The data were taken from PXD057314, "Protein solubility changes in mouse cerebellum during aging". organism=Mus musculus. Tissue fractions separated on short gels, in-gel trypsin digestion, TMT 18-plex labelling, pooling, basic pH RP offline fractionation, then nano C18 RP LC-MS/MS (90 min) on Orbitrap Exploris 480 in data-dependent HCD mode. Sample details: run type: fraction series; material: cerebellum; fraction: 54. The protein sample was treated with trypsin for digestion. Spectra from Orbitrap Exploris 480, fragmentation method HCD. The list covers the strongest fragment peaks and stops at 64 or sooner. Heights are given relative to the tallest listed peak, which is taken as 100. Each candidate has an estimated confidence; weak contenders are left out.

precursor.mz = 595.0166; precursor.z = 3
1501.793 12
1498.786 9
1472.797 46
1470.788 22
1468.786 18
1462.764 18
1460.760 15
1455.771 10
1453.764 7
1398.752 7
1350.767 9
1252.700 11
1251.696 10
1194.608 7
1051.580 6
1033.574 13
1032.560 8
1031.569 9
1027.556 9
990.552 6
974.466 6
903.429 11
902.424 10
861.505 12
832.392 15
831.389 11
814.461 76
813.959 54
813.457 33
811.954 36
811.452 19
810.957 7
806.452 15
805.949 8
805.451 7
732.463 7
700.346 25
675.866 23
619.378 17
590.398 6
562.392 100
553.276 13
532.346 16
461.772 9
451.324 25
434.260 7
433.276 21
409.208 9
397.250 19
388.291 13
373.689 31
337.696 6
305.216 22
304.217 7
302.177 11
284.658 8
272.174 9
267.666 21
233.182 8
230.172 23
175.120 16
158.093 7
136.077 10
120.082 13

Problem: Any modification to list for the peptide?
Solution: The answer is yes: a TMTpro tag on the N-terminus and a TMTpro tag on K10.

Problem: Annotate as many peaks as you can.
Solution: y1 at 451.324; tag ion at 305.216; b1 at 433.276; y4++ at 397.250; b3 at 619.378; b2 at 532.346; y6-H2O at 1033.574; b5 at 861.505; y8 isotope at 1252.700; y8 at 1251.696; y5++ at 461.772; y9 at 1350.767; b4 at 732.463; y2++ at 304.217; y6 at 1051.580; b6 at 990.552; y2-NH3 at 590.398

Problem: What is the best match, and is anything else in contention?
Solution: [TMTpro]-QVSIEEGERK[TMTpro] (confidence 0.99)

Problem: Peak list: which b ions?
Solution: b1, b2, b3, b4, b5 and b6.